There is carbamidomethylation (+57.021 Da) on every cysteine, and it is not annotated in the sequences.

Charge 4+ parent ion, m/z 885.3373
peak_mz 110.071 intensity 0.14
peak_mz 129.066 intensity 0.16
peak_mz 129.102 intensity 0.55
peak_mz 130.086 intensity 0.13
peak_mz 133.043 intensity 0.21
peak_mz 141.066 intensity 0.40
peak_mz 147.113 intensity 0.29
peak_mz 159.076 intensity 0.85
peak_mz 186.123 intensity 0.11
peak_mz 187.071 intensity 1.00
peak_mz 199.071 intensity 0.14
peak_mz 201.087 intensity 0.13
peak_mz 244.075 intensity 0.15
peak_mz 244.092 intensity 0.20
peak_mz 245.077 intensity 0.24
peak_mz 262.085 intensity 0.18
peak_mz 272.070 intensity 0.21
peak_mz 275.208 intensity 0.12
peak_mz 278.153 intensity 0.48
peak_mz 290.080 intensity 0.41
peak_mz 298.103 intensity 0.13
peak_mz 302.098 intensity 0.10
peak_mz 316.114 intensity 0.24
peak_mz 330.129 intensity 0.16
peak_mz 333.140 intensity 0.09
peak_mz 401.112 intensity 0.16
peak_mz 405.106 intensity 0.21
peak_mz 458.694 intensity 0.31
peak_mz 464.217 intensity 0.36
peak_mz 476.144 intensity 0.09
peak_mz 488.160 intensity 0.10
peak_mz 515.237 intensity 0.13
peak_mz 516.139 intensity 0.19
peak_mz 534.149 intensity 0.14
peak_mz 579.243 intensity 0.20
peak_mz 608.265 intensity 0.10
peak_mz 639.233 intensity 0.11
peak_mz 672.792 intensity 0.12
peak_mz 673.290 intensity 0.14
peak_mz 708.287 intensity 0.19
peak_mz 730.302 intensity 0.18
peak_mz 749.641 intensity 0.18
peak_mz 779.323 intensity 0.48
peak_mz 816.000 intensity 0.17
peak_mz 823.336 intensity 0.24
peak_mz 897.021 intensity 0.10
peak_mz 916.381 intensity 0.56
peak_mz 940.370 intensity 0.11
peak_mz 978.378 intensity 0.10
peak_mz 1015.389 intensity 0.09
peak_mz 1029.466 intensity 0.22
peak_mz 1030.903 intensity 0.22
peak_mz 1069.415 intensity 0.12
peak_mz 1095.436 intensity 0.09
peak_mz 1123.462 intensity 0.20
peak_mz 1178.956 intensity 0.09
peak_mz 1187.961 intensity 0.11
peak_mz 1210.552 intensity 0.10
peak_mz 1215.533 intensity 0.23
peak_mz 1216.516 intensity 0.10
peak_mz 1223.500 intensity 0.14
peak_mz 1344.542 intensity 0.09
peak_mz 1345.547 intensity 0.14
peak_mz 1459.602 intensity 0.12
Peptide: GEECEDENEAEGKGDNEGEDEGEIHAEDGEMK with an M+1 precursor
Certainty: good
Calculated mass: 3536.3224 Da
Matched intensity: 79%
Bond coverage: 19 of 31
From protein: Sodium/potassium/calcium exchanger 1 (SLC24A1, O60721)
Position in protein: 791-822
Precursor neutral mass: 3537.320 Da (M+1 peak)
Order not shown by the fragments: G1-E2, D6-E9, A10-E11, G12-K13, G14-E17, G18-E19, G22-E23, G29-E30
Annotation: 110.071 is imm H, 129.102 is y1-H2O, 130.086 is y1-NH3, 133.043 is imm C(cam), 147.113 is y1, 159.076 is a2, 186.123 is internal GK, 187.071 is b2, 201.087 is internal EA, 244.092 is internal EN, 245.077 is internal ED, 262.085 is internal EC-CO, 272.070 is internal EC-H2O, 278.153 is y2, 290.080 is internal EC, 298.103 is b3-H2O, 302.098 is internal GED, 316.114 is b3, 330.129 is internal EAE, 405.106 is internal CED, 458.694 is y8^2+, 464.217 is y4, 476.144 is b4, 488.160 is internal EDEN, 515.237 is y9^2+, 534.149 is internal ECED, 579.243 is y5, 608.265 is y11^2+, 672.792 is y12^2+, 673.290 is y12^2+ 13C, 708.287 is y6, 730.302 is y13^2+, 779.323 is y7, 816.000 is y23^3+, 823.336 is y15^2+, 916.381 is y8, 978.378 is y27^3+, 1029.466 is y9, 1030.903 is y19^2+, 1123.462 is y21^2+, 1215.533 is y11, 1223.500 is y23^2+, 1459.602 is y13

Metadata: The sample comes from Homo sapiens. Enzyme used for proteolysis: trypsin. The peptide ions were fragmented by HCD.